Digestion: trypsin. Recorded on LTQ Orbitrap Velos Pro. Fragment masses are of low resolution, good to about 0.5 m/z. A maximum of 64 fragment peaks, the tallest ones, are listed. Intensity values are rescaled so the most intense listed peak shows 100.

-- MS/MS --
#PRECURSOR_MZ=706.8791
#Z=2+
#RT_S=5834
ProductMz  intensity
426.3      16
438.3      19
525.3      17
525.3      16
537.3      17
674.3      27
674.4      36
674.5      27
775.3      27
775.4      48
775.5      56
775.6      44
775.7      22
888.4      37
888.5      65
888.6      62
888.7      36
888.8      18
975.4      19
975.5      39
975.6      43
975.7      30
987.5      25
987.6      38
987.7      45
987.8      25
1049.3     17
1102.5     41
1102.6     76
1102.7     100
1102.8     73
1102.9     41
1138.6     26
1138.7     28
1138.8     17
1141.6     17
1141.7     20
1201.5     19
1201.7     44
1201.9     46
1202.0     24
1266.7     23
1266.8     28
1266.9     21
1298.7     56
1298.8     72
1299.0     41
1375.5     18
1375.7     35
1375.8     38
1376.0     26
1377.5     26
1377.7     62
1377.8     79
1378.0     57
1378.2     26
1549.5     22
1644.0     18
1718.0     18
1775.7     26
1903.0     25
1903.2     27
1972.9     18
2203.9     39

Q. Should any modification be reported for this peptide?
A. The answer is no.

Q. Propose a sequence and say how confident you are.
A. NPVDVITHVYQK, 0.99

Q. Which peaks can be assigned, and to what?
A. y9 1102.7 | y11 1298.8 | y7 888.5 | y6 775.5 | y10 1201.9 | y8 987.7 | b9 975.6 | y5 674.4 | b10 1138.7 | b11 1266.8 | y3 438.3 | y4 537.3 | b5 525.3 | b4 426.3

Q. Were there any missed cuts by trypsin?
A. No site was missed.

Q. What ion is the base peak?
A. The m/z 1102.7 peak is y9, meaning the last 9 residues (DVITHVYQK), charge 1+.

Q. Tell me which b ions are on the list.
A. b4, b5, b9, b10 and b11.

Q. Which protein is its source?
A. L-lactate dehydrogenase (ldh, P62054, Mycoplasma mycoides), residues 124 to 135.